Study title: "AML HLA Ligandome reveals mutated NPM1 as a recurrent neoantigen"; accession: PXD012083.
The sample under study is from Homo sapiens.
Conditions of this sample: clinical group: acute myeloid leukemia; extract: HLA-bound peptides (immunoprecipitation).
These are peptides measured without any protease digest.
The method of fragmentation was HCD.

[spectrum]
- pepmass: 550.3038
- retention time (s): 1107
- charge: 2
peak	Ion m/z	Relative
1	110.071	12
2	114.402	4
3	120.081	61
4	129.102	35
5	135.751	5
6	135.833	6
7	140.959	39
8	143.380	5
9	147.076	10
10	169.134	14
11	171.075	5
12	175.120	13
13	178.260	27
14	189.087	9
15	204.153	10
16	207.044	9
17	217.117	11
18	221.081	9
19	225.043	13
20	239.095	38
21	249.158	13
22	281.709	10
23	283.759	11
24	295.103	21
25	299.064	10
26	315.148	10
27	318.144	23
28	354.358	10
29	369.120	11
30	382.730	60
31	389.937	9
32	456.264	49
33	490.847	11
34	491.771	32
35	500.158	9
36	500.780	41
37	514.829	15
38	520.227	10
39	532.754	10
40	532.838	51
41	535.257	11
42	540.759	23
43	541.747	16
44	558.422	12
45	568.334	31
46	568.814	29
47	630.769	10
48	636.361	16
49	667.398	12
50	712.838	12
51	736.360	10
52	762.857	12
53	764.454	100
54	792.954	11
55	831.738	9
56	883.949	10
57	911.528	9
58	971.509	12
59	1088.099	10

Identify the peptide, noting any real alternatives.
{"STFPVHRQK": 0.98}

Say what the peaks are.
y4 (568.334) | y5 (667.398) | y6 (764.454) | y6^2 (382.730) | y7 (911.528) | y7^2 (456.264) | b2 (189.087) | y1-H2O (129.102) | b2-H2O (171.075) | b3-H2O (318.144) | imm H (110.071) | imm F (120.081)

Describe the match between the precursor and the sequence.
Referenced to the computed m/z of 550.3040, the error is -0.3 ppm.